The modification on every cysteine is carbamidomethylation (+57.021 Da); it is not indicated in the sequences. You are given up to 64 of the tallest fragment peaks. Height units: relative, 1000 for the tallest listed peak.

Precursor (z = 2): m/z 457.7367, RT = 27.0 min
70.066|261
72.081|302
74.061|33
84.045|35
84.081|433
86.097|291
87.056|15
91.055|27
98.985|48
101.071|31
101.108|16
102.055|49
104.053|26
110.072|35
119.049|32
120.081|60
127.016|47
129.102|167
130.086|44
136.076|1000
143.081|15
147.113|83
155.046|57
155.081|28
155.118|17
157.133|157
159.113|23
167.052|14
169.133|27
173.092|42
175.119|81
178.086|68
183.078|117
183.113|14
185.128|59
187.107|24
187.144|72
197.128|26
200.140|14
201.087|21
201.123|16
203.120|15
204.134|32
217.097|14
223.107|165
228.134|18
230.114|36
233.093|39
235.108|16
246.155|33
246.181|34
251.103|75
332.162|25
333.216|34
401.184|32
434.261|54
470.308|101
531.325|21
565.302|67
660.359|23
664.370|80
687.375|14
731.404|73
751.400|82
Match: YSVMTSVK
Posterior probability: 99%
Close rivals: -
Elemental formula: C40H67N9O13S
Monoisotopic mass: 913.4579 Da
Precursor mass error: +1.0 ppm
Organism: Escherichia coli
Peak assignments:
70.066|261 = ?
72.081|302 = immonium V
74.061|33 = immonium T
84.045|35 = ?
84.081|433 = immonium K-NH3
86.097|291 = ?
87.056|15 = ?
91.055|27 = ?
98.985|48 = ?
101.071|31 = ?
101.108|16 = immonium K
102.055|49 = ?
104.053|26 = immonium M
110.072|35 = ?
119.049|32 = ?
120.081|60 = ?
127.016|47 = ?
129.102|167 = y1-H2O+
130.086|44 = y1-NH3+
136.076|1000 = immonium Y
143.081|15 = ?
147.113|83 = y1+
155.046|57 = ?
155.081|28 = ?
155.118|17 = ?
157.133|157 = ?
159.113|23 = internal SV-CO
167.052|14 = ?
169.133|27 = ?
173.092|42 = ?
175.119|81 = ?
178.086|68 = ?
183.078|117 = ?
183.113|14 = ?
185.128|59 = ?
187.107|24 = internal SV
187.144|72 = ?
197.128|26 = ?
200.140|14 = ?
201.087|21 = ?
201.123|16 = ?
203.120|15 = ?
204.134|32 = ?
217.097|14 = ?
223.107|165 = a2+
228.134|18 = ?
230.114|36 = ?
233.093|39 = b2-H2O+
235.108|16 = ?
246.155|33 = ?
246.181|34 = y2+
251.103|75 = b2+
332.162|25 = b3-H2O+
333.216|34 = y3+
401.184|32 = ?
434.261|54 = y4+
470.308|101 = ?
531.325|21 = ?
565.302|67 = y5+
660.359|23 = ?
664.370|80 = y6+
687.375|14 = ?
731.404|73 = ?
751.400|82 = y7+

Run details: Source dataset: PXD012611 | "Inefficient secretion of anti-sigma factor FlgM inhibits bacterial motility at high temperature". This one is from Escherichia coli. Sample details: run type: fraction series; material: cells; pool: peptides of all growth temperatures (37°C and 42°C); extract: high pH reversed-phase peptide fraction. Cleaved with trypsin. Source instrument: Q Exactive.